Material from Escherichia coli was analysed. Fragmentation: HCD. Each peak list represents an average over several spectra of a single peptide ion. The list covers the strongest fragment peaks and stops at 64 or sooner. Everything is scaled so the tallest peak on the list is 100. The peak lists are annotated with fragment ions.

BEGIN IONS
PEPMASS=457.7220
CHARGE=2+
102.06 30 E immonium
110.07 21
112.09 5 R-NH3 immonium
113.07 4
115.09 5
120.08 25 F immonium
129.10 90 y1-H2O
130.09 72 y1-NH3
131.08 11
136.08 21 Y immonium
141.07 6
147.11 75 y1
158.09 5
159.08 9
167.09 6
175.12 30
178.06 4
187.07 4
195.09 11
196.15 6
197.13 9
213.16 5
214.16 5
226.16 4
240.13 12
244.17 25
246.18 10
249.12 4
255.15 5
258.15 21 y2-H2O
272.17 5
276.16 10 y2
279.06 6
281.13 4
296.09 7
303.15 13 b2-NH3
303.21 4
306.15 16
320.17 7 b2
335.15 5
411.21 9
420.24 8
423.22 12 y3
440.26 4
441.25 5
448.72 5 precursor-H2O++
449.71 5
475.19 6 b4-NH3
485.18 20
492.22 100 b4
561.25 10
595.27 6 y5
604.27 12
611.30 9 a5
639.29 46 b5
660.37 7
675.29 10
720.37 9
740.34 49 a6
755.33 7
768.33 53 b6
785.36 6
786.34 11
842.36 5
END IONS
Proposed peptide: YRGDFEK
Estimated confidence: probable
Mods: none | Matched intensity: 64% | Taxon: Escherichia coli | Order not shown by the fragments: Y1-R2, G3-D4